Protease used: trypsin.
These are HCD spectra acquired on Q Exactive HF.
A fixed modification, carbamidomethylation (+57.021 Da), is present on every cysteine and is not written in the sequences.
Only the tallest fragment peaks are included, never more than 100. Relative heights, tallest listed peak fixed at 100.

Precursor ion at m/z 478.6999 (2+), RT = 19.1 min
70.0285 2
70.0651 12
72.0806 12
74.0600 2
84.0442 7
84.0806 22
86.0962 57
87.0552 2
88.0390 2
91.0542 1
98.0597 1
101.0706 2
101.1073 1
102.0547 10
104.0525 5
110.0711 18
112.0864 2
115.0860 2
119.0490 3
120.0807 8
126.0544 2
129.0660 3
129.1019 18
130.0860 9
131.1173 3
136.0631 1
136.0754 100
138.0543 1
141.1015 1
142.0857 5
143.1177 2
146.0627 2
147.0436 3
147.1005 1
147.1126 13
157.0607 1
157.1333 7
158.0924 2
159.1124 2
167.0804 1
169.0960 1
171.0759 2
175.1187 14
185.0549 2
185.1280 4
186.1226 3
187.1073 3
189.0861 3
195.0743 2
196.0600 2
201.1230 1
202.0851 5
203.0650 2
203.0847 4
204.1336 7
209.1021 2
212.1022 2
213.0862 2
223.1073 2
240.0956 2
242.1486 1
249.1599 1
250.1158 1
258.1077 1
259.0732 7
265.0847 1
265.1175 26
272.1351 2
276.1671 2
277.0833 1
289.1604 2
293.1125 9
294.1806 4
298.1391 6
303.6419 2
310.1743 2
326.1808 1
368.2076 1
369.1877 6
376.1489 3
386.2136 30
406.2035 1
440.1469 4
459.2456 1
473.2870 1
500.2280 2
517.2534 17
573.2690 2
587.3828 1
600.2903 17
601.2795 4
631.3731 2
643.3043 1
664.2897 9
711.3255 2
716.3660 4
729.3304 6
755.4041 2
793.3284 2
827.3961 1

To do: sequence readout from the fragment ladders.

The precursor at m/z 478.6999 with charge 2+ has a neutral mass of 955.385 Da.

y ladder, read from the C-terminal end, beginning with water plus a proton (19.018):
y1 175.1187: +156.1009 = R
y2 289.1604: +114.0417 = N
y3 386.2136: +97.0532 = P
y4 517.2534: +131.0398 = M
y5 664.2897: +147.0363 = M(+15.99)
y6 793.3284: +129.0387 = E
Gap between the last y ion and the whole peptide (MH+): 163.06 = Y

The b series goes from the N-terminus, and its starting value is a proton (1.007):
b2 293.1125: +292.1052 = a mass that would fit E + Y
b3 440.1469: +147.0344 = M(+15.99)

The peptide assignment is YEM[Oxidation]MPNR, for which the calculated mass is 955.389 Da.

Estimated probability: 0.99
Marked peaks:
m/z 175.1187: y1
m/z 289.1604: y2
m/z 386.2136: y3
m/z 517.2534: y4
m/z 664.2897: y5
m/z 793.3284: y6
m/z 293.1125: b2
m/z 440.1469: b3
m/z 158.0924: y1-NH3
m/z 272.1351: y2-NH3
m/z 369.1877: y3-NH3
m/z 500.2280: y4-NH3
m/z 600.2903: y5-CH4SO
m/z 729.3304: y6-CH4SO
m/z 376.1489: b3-CH4SO
m/z 265.1175: a2
m/z 212.1022: internal-PN
m/z 259.0732: internal-EM[Oxidation]-H2O
m/z 277.0833: internal-EM[Oxidation]
m/z 70.0651: imm P
m/z 84.0442: imm E-H2O
m/z 87.0552: imm N
m/z 102.0547: imm E
m/z 104.0525: imm M
m/z 112.0864: imm R-NH3
m/z 136.0754: imm Y